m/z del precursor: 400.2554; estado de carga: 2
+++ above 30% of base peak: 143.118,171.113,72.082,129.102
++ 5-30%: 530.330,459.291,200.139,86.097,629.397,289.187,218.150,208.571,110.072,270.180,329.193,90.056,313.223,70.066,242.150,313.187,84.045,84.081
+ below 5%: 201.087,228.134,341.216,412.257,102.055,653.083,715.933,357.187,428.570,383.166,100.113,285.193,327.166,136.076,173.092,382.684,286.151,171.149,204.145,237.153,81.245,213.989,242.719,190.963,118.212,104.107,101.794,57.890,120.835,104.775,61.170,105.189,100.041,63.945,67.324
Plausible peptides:
#1 AVVAGIAKA 0.95
Molecular formula: C36H66N10O10
Source protein: Trifunctional purine biosynthetic protein adenosine-3 (GART, P22102)
Protein positions: 550-558
Protein's organism: Homo sapiens
Precursor neutral mass: 798.496 Da
Labelled peaks:
ion	m/z
a_2	143.118
b_2	171.113
imm(V)	72.082
y_6	530.330
y_5	459.291
y_2-18	200.139
imm(L/I)	86.097
y_7	629.397
y_3	289.187
y_2	218.150
b_3	270.180
y_1	90.056
a_4	313.223
internal-AGI	242.150
internal-AGIA	313.187
imm(K-17)	84.081
internal-VAG	228.134
b_4	341.216

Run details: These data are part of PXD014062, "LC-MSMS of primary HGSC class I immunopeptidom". Origin (species): Homo sapiens. The spectra come from peptides that were not subjected to protease digestion. Measured on Q Exactive HF.